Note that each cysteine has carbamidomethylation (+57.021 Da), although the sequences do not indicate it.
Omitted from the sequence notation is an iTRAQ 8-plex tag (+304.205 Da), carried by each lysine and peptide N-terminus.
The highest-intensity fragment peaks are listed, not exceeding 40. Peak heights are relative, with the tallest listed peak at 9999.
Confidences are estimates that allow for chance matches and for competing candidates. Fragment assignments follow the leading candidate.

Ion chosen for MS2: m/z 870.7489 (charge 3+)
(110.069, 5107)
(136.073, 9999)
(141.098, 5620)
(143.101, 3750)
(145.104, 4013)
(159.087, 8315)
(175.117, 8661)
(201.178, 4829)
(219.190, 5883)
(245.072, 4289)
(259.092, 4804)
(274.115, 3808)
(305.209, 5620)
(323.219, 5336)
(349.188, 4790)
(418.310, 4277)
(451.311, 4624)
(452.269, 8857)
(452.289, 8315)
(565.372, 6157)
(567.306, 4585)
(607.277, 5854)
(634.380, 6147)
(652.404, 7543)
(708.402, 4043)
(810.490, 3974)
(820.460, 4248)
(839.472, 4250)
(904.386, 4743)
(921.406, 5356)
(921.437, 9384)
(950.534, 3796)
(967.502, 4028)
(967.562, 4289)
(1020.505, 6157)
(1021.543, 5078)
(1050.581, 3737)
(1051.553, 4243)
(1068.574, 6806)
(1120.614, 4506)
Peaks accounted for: y1 +R (175.117); y3 +SS (349.188); y5 +EE (607.277); y8 +NSL (921.437); y9 +V (1020.505); b1 +F (452.289); b2 +L (565.372); b3 +S (652.404); b6 +WET (1068.574); b3-H2O (634.380); b4-H2O (820.460); b6-H2O (1050.581)
Proposed sequence: FLSWETYDEDVNSLEESSR
ID confidence: very strong
Could also be: none
Mods: only the fixed ones; Formula: C107[13C]7H168N27[15N]O42; Calculated monoisotopic mass: 2609.2076 Da; Explained intensity: 35%; Residues the ladder does not order: W4-T6, Y7-D10, N12-L14

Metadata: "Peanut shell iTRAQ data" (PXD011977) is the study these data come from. Species of origin: Arachis hypogaea. The protease here was trypsin. The instrument in this experiment was TripleTOF 5600.